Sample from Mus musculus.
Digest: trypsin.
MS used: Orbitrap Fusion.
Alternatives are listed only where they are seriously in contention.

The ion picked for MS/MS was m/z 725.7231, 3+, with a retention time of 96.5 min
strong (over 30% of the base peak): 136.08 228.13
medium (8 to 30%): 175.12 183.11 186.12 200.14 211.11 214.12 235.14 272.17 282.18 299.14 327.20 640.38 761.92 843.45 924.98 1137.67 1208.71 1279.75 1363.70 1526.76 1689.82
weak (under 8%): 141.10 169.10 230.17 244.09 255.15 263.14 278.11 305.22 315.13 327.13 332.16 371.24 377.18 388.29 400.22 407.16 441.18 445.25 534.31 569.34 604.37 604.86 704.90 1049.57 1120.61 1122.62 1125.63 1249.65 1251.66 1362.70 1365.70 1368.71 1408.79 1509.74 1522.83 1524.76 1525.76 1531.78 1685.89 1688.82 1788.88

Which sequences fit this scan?
INVYYNEAAGNK[TMTpro]YVPR
Certainty: 0.99

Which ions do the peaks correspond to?
175.12 y1, 272.17 y2, 371.24 y3, 186.12 y3 2+, 534.31 y4, 1137.67 y7, 569.34 y7 2+, 1208.71 y8, 604.86 y8 2+, 1279.75 y9, 640.38 y9 2+, 1408.79 y10, 704.90 y10 2+, 1522.83 y11, 761.92 y11 2+, 1685.89 y12, 843.45 y12 2+, 924.98 y13 2+, 228.13 b2, 327.20 b3, 255.15 y2-NH3, 211.11 b2-NH3, 200.14 a2, 214.12 int NV, 235.14 int VY-CO, 244.09 int NE, 263.14 int VY, 278.11 int YN, 299.14 int YY-CO, 315.13 int NEA, 327.13 int YY, 377.18 int NVY, 407.16 int YNE, 441.18 int YYN, 604.37 int GNK[TMTpro], 136.08 Y immonium, 305.22 intact tag

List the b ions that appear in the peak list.
b2 and b3.